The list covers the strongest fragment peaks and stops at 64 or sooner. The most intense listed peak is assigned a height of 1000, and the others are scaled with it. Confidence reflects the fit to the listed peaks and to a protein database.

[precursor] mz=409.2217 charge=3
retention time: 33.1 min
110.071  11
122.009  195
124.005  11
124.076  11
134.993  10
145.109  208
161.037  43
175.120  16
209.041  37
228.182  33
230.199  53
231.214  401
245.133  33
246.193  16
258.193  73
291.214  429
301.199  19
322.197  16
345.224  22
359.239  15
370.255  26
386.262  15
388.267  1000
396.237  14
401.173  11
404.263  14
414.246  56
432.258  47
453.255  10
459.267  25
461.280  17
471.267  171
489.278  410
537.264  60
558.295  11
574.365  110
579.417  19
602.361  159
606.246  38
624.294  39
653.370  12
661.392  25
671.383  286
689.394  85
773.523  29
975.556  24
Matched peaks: {"291.21": "y1", "388.27": "y2", "537.26": "y3", "624.29": "y4", "258.19": "b1", "345.22": "b2", "432.26": "b3", "489.28": "b4", "602.36": "b5", "689.39": "b6", "370.26": "y2-18", "414.25": "b3-18", "471.27": "b4-18", "671.38": "b6-18", "230.20": "a1", "404.26": "a3", "461.28": "a4", "574.37": "a5", "145.11": "whole tag"}
Proposed sequence: [+144.1021]-ISSGLSC[+45.9877]PK[+144.1021]
Certainty: 99%
Modified residues: an iTRAQ 4-plex tag on the N-terminus, methylthio (MMTS) blocking on C7 and an iTRAQ 4-plex tag on K9
Precursor error: -1.4 ppm
Intensity explained: 75%
Backbone bonds with an ion: 8 of 8
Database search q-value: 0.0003
Precursor neutral mass: 1224.643 Da
Order not shown by the fragments: none

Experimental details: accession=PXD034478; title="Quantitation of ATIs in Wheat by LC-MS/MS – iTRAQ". The study's record names Triticum aestivum and Triticum turgidum subsp. durum. The sample: material: wholemeal flour (grain); extract: total extractable protein (50% 1-propanol, Tris-HCl, DTT), tryptic peptides; itraq mix: control cultivar (114, 116) and ATI-silenced line (115, 117). Proteins were cut into peptides with trypsin. Data were collected on Q Exactive HF.